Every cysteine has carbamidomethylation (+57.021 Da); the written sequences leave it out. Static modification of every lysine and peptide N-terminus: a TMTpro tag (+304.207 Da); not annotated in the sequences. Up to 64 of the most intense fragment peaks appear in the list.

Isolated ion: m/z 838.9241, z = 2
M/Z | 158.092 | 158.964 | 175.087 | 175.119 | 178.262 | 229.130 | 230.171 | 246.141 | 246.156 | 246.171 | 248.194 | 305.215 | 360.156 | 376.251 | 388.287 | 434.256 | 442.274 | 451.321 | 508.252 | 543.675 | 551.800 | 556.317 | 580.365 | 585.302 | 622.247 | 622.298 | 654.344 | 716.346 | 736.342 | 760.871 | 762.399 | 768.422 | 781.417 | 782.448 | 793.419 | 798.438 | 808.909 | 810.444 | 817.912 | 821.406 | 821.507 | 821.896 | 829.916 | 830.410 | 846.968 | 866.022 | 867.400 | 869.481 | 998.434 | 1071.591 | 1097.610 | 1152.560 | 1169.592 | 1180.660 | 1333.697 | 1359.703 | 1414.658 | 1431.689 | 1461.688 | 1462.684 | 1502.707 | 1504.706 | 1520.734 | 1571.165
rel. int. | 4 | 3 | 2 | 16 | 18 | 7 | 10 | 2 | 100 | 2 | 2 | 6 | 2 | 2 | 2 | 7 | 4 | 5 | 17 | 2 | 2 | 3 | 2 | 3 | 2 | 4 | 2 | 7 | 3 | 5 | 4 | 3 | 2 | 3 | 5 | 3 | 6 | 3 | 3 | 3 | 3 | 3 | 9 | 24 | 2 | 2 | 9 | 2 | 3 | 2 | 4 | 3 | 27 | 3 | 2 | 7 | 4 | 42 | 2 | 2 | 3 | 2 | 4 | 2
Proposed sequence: EGYRPFDFDAR (99%)
Mods: only the fixed ones; Formula: C70[13C]7H110N18[15N]2O22; Cleavages seen: 6 of 10; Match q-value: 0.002; From protein: L-2-hydroxyglutarate dehydrogenase, mitochondrial (L2hgdh, Q91YP0); Position in protein: 337-347; Observed mass: 1675.834 Da
Fragment annotation: 175.119 [y1], 246.156 [y2], 508.252 [y4], 867.400 [y7], 622.298 [y10^2], 434.256 [b1], 654.344 [b3], 810.444 [b4], 1169.592 [b7], 585.302 [b7^2], 1431.689 [b9], 716.346 [b9^2], 158.092 [y1-NH3], 229.130 [y2-NH3], 793.419 [b4-NH3], 1152.560 [b7-NH3], 1414.658 [b9-NH3], 782.448 [a4], 829.916 [parent-H2O^2], 830.410 [parent-NH3^2], 360.156 [int. PFD], 622.247 [int. PFDFD], 305.215 [intact tag]

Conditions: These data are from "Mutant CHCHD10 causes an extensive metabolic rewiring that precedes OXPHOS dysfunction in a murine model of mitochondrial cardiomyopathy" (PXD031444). Source species: Mus musculus. Recorded for this sample: material: heart. Digestion of the proteins employed trypsin. MS instrument: Orbitrap Fusion Lumos | fragmentation: HCD.